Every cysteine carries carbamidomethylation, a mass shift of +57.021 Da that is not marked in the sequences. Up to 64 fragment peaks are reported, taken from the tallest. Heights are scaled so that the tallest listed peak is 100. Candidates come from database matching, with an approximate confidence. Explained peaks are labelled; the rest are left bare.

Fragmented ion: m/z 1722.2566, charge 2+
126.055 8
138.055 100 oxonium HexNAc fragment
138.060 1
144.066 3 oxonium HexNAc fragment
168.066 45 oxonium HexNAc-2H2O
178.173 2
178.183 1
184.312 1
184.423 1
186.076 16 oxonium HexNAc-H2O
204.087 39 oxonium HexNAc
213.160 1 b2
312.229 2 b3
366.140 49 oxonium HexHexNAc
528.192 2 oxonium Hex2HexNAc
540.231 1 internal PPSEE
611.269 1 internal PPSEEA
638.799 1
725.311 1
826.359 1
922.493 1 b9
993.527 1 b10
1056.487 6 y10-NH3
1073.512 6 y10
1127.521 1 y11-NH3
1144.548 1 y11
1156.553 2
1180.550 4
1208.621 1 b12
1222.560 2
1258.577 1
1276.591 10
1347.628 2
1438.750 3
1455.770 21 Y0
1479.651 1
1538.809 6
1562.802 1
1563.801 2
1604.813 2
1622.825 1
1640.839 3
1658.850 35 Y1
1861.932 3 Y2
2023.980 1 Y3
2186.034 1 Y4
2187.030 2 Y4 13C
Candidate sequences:
* VLVAPPSEEAN(+1987.71)TTK	90%
Modified residues: an N-glycan of composition HexNAc5Hex6 on N11 | Bond coverage: 6 of 13 | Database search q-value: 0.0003 | Species: Mus musculus | Order not shown by the fragments: V1-L2, P5-E9, N11-T12, T13-K14

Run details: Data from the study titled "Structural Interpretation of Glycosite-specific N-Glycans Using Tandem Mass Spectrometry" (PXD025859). Conditions of this sample: organism: Mus musculus; material: brain; treatment: sialidase. The sample was digested using trypsin. Fragmentation by HCD; spectra measured on Orbitrap Fusion Lumos.